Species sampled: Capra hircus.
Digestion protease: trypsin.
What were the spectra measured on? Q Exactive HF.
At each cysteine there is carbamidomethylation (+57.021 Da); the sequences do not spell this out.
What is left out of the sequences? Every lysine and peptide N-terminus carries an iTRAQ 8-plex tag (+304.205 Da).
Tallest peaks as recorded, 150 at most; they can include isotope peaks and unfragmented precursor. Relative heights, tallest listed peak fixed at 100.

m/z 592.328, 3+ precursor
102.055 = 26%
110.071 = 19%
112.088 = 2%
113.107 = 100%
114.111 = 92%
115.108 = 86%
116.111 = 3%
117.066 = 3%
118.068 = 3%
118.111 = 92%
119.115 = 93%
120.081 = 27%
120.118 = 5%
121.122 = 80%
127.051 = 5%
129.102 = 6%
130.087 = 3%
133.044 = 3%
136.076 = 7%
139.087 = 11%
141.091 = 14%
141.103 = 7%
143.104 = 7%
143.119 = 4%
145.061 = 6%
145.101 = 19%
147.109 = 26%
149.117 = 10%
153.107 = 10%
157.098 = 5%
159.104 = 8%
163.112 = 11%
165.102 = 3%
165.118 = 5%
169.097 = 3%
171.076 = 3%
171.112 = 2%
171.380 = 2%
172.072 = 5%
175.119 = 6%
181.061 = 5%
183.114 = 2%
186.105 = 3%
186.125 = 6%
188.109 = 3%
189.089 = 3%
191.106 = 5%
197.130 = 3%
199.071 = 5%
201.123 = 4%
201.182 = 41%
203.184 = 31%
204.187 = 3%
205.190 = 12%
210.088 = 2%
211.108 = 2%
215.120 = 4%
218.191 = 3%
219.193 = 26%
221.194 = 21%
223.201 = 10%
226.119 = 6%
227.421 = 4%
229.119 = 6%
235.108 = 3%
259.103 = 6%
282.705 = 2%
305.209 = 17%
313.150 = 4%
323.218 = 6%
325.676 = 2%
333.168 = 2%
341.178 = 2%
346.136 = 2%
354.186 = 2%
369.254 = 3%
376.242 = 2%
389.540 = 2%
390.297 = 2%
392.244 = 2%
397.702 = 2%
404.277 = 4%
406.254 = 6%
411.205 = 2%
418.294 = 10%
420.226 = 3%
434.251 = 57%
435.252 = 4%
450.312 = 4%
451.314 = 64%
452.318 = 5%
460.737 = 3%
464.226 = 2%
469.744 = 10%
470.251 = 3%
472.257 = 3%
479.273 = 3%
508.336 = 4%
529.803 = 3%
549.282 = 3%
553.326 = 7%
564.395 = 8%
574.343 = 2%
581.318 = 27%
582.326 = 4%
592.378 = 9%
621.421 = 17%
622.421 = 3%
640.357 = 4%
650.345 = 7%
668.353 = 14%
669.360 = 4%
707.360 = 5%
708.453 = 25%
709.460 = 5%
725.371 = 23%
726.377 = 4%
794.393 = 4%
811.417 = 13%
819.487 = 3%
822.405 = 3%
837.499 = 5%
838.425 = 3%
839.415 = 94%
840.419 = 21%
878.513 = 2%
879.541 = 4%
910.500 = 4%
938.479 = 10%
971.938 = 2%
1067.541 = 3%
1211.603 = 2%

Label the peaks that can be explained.
y1 +K = 451.314 | y2 +L = 564.395 | y2++ = 282.705 | y3 +G = 621.421 | y4 +S = 708.453 | y5 +E = 837.499 | b1 +E = 434.251 | b2 +F = 581.318 | b3 +S = 668.353 | b4 +G = 725.371 | b5 +N = 839.415 | b6 +V = 938.479 | b7 +E = 1067.541 | b9 +SG = 1211.603 | y5-H2O = 819.487 | b3-H2O = 650.345 | b4-H2O = 707.360 | b5-NH3 = 822.405 | a1 = 406.254 | a2 = 553.326 | a3 = 640.357 | a5 = 811.417 | internal-SG-CO = 117.066 | internal-SG-H2O = 127.051 | internal-SG = 145.061 | internal-GL = 171.112 | internal-GN = 172.072 | internal-VE-CO = 201.123 | internal-VE-H2O = 211.108 | internal-VE = 229.119 | internal-FS = 235.108 | internal-SGN = 259.103 | immonium E = 102.055 | cleaved tag = 305.209 | tag reporter = 113.107 | tag reporter = 114.111 | tag reporter = 115.108 | tag reporter = 116.111 | tag reporter = 118.111 | tag reporter = 119.115 | tag reporter = 120.118 | tag reporter = 121.122 | b1 M+1 = 435.252 | y1 M+1 = 452.318 | b2 M+1 = 582.326 | y3 M+1 = 622.421 | b3 M+1 = 669.360 | y4 M+1 = 709.460 | b4 M+1 = 726.377 | b5 M+1 = 840.419

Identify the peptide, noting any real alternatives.
1. EFSGNVESGLK - 0.99

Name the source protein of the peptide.
Annexin (ANXA7, A0A452DL96), residues 395 to 405 (not unique: other genes encoding it, 3).

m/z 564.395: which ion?
That's y2 at m/z 564.395, in other words the last 2 residues (LK), charge 1+.